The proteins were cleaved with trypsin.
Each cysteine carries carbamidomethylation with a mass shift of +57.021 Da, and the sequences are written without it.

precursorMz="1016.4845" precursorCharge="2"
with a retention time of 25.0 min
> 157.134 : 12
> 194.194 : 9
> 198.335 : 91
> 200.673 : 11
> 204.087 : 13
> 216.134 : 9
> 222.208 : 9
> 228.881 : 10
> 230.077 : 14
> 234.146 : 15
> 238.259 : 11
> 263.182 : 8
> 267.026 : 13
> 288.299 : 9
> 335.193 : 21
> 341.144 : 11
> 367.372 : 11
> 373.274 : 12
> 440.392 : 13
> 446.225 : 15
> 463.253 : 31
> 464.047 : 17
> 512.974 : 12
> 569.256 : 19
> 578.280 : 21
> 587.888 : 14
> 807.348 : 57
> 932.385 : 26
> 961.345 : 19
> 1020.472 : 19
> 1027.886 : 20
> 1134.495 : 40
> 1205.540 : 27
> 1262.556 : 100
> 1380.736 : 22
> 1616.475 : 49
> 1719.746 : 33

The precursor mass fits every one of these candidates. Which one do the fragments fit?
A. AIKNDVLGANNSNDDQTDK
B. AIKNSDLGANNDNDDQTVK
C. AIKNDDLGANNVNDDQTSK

Chosen: C (AIKNDDLGANNVNDDQTSK). Ion matches (b and y): 1 for A, 1 for B and 10 for C.

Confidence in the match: 0.99
What each peak is: y(12) at 1262.556; y(7) at 807.348; y(10) at 1134.495; y(16) at 1719.746; y(4) at 463.253; y(11) at 1205.540; y(3) at 335.193; y(5) at 578.280; y(9) at 1020.472; y(2) at 234.146; y(4)-NH3 at 446.225; ND internal at 230.077; a(2) at 157.134; y(2)-H2O at 216.134